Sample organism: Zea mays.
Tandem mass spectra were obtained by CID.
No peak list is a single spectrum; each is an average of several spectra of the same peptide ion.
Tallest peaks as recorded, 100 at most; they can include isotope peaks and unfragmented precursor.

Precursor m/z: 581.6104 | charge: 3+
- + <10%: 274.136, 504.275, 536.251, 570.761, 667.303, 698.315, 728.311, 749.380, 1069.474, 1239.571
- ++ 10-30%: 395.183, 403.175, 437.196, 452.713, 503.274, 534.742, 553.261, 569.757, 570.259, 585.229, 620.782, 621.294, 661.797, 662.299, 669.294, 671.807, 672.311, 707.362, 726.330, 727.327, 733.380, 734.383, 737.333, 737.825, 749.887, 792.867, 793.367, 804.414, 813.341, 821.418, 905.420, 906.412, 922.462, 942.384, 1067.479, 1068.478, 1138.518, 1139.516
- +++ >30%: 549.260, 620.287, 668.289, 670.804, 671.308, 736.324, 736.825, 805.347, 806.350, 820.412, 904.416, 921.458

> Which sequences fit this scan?
SALMTTAYVHDNTYR [confident, 99%]

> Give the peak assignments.
m/z 553.261: y4
m/z 668.289: y5
m/z 805.347: y6
m/z 403.175: y6(2+)
m/z 904.416: y7
m/z 452.713: y7(2+)
m/z 1067.479: y8
m/z 1138.518: y9
m/z 569.757: y9(2+)
m/z 1239.571: y10
m/z 620.287: y10(2+)
m/z 670.804: y11(2+)
m/z 736.324: y12(2+)
m/z 792.867: y13(2+)
m/z 536.251: y4-17
m/z 661.797: y11-18(2+)
m/z 662.299: y11-17(2+)
m/z 727.327: y12-18(2+)
m/z 274.136: internal TTA
m/z 437.196: internal TTAY
m/z 570.259: y9(2+) isotope
m/z 570.761: y9(2+) 2nd isotope
m/z 620.782: y10(2+) isotope
m/z 621.294: y10(2+) 2nd isotope
m/z 669.294: y5 isotope
m/z 671.308: y11(2+) isotope
m/z 671.807: y11(2+) 2nd isotope
m/z 672.311: y11(2+) 3rd isotope
m/z 736.825: y12(2+) isotope
m/z 737.333: y12(2+) 2nd isotope
m/z 737.825: y12(2+) 3rd isotope
m/z 793.367: y13(2+) isotope
m/z 806.350: y6 isotope
m/z 905.420: y7 isotope
m/z 906.412: y7 2nd isotope
m/z 1068.478: y8 isotope
m/z 1069.474: y8 2nd isotope
m/z 1139.516: y9 isotope

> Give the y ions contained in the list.
y4, y5, y6, y7, y8, y9, y10, y11, y12 and y13.

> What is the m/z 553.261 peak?
The peak at m/z 553.261 is y4: the last 4 residues (NTYR), charge 1+.